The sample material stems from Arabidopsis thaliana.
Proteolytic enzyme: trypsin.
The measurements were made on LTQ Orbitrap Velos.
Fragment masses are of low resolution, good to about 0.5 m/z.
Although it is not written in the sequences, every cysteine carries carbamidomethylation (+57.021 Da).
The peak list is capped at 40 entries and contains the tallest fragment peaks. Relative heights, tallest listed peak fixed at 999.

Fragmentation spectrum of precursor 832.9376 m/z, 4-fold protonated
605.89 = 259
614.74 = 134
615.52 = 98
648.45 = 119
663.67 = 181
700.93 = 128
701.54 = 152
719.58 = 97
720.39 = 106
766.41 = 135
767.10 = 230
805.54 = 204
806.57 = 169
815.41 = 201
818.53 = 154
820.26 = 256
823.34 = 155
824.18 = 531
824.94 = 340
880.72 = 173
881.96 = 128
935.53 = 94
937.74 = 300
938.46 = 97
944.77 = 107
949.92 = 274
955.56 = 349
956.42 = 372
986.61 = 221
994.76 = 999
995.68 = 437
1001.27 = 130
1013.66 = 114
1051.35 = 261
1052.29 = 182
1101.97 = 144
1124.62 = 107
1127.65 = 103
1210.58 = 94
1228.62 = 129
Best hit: [+27.9949]-SIVHPSYNSNTLNNDIMLIKLKSAASLNSR - 10% / S[+27.9949]IVHPSYNSNTLNNDIMLIKLKSAASLNSR - 5% / SIVHPSYNS[+27.9949]NTLNNDIMLIKLKSAASLNSR - 5% / SIVHPS[+27.9949]YNSNTLNNDIMLIKLKSAASLNSR - 5%
Same sequence; the site is what is uncertain.
Neutral mass: 3327.721 Da
Matched peaks (first sequence): 614.74 = b11++, 663.67 = y18+++, 805.54 = y8, 823.34 = y15++, 880.72 = y16++, 937.74 = y17++, 955.56 = y26+++, 956.42 = b17-H2O++ or b17-NH3++, 994.76 = y18++, 1051.35 = y19++, 1101.97 = y20++, 1127.65 = b10, 1210.58 = b11-H2O, 1228.62 = b11